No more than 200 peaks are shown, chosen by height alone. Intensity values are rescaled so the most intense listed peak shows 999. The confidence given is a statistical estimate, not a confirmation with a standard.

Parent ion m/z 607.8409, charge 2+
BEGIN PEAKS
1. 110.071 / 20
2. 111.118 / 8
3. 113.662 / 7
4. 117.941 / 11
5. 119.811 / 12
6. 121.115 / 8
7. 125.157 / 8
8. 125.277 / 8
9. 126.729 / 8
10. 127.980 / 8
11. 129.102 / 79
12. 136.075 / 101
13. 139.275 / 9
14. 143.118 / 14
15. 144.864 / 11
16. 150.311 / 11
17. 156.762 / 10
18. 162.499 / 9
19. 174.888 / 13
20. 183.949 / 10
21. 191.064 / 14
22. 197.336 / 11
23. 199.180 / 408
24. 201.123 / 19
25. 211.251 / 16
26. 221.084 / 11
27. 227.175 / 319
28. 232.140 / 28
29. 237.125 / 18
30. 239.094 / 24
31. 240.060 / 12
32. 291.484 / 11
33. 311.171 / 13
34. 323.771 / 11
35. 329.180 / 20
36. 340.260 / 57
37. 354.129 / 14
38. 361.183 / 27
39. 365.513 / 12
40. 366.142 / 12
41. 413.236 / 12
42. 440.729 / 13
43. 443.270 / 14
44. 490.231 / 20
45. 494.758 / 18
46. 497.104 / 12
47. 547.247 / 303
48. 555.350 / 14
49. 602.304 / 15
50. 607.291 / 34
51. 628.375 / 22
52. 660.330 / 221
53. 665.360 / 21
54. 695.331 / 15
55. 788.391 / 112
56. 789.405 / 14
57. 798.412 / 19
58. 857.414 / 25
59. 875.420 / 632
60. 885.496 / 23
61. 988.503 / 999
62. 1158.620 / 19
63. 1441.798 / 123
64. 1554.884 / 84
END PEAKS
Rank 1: LILSQLGEEGR (confident, 99%)
Mods: none
Chemical formula: C52H91N15O18
Precursor error: +0.5 ppm
Share of listed intensity explained: 77%
Cleavages seen: 8 of 10
Peak annotations: 988.503 [y9] | 875.420 [y8] | 199.180 [a2] | 227.175 [b2] | 547.247 [y5] | 660.330 [y6] | 788.391 [y7] | 340.260 [b3] | 232.140 [y2] | 361.183 [y3] | 857.414 [y8-H2O] | 490.231 [y4] | 329.180 [internal LSQ] | 201.123 [internal LS] | 494.758 [y9++] | 555.350 [b5] | 311.171 [internal LSQ-H2O]

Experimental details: Digestion was done with trypsin. Run on Orbitrap Fusion Lumos. The peak lists were processed by MaxQuant, which moves fragments of known charge to their 1+ m/z.